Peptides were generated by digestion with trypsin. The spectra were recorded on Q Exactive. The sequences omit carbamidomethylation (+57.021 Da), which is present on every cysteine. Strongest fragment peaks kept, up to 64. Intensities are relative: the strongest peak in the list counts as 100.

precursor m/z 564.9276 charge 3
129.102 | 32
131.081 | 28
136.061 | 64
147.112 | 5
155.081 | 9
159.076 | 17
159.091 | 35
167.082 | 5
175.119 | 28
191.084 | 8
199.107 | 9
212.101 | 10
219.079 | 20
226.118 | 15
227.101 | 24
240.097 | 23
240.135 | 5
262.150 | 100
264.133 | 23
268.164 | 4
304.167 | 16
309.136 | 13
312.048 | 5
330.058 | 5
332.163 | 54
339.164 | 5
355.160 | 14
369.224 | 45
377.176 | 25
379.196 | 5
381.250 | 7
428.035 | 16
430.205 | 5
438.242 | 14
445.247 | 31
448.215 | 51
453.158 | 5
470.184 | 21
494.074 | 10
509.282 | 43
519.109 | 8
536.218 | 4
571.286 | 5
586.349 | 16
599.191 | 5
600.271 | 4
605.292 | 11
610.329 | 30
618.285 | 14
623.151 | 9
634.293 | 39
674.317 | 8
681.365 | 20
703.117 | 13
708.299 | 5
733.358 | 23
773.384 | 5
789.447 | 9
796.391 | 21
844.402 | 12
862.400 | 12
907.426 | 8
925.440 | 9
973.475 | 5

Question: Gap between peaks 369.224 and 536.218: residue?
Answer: The gap comes to 166.994. The residue that fits is serine (S) with phosphorylation, residue mass 166.998.

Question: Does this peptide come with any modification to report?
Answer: Yes. Modification(s): oxidation on M1 and phosphorylation on S12.

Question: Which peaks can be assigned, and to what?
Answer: y1 = 175.119, y3 = 369.224, y4 = 536.218, y6 = 708.299, b2 = 219.079, b3 = 332.163, b4 = 445.247, y4-H3PO4 = 438.242, y5-H3PO4 = 509.282, y6-H3PO4 = 610.329, y7-H3PO4 = 681.365, y8-H3PO4 = 796.391, y9-H3PO4 = 925.440, b2-CH4SO = 155.081, b3-CH4SO = 268.164, b4-CH4SO = 381.250, a2 = 191.084, a3 = 304.167, int PQE = 355.160, int PQED = 470.184

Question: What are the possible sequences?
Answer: M[Oxidation]ALLPQEDATAS[Phospho]PPR
ID confidence: 0.99